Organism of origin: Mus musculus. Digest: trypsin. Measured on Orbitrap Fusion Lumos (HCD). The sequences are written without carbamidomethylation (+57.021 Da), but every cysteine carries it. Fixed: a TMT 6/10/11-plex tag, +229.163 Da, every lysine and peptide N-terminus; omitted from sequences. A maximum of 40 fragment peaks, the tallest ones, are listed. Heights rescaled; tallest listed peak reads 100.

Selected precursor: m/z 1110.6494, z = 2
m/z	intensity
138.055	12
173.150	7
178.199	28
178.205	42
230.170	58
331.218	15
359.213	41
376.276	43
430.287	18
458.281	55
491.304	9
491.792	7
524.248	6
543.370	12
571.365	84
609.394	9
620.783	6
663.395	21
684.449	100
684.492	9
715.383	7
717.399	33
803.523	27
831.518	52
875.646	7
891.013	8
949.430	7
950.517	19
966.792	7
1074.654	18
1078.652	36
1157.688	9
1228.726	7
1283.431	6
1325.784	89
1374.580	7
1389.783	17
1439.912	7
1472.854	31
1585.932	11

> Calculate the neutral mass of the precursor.
Neutral mass: 2219.284 Da; formula: (m/z − 1.00728) × 2.

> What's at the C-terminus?
It is lysine (K).

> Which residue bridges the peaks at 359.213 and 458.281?
The gap amounts to 99.068; the matching residue is valine (V) at residue mass 99.068.

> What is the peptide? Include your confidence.
EVLLFPAM[Oxidation]KPEDK
Confidence in the match: confident, 99%

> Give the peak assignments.
m/z 684.449: b4
m/z 1325.784: y8-64
m/z 571.365: b3
m/z 230.170: cleaved tag
m/z 458.281: b2
m/z 831.518: b5
m/z 376.276: y1
m/z 359.213: b1
m/z 1078.652: precursor-64^2+
m/z 717.399: y4
m/z 1472.854: y9-64
m/z 803.523: a5
m/z 430.287: a2
m/z 1074.654: y5
m/z 1389.783: y8
m/z 331.218: a1
m/z 543.370: a3
m/z 1585.932: y10-64
m/z 1157.688: y6-64
m/z 491.304: y2
m/z 1439.912: b9-64
m/z 1228.726: y7-64